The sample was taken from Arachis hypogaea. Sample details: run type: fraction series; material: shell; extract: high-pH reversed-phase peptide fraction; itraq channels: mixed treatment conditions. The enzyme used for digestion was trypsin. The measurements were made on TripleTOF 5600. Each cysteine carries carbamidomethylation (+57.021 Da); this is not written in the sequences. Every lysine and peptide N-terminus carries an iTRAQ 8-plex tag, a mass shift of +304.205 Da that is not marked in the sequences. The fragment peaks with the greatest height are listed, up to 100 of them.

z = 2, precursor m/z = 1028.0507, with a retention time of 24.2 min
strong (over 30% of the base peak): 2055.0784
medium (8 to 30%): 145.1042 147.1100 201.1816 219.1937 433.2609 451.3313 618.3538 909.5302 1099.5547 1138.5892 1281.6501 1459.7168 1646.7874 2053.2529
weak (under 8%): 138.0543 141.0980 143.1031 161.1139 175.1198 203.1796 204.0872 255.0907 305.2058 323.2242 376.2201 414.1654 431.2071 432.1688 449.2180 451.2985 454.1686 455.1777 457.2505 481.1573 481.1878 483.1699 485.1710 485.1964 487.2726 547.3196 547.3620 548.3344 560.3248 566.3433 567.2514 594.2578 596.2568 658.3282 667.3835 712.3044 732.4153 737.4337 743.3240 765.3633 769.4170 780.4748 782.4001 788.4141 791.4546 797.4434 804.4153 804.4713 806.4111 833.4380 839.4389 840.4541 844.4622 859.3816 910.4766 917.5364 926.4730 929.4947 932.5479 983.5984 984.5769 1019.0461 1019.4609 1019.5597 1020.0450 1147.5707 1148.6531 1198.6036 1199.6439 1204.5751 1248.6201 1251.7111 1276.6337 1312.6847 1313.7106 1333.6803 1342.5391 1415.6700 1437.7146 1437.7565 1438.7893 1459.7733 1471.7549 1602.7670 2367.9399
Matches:
1. QNAWLNDELTDK [high, 90%]
Modified residues: only the fixed ones | Formula: C76[13C]14H143N23[15N]2O29 | Calculated monoisotopic mass: 2054.0894 Da | Precursor mass error: -1.2 ppm | Cleavages seen: 8 of 11 | Measured neutral mass: 2054.087 Da
Fragment ions:
y2 566.3433
y3 667.3835
y4 780.4748
y5 909.5302
y7 1138.5892
y9 1437.7565
b2 547.3196
b3 618.3538
b4 804.4153
y2-H2O 548.3344
b10-H2O 1471.7549
p-H2O++ 1019.0461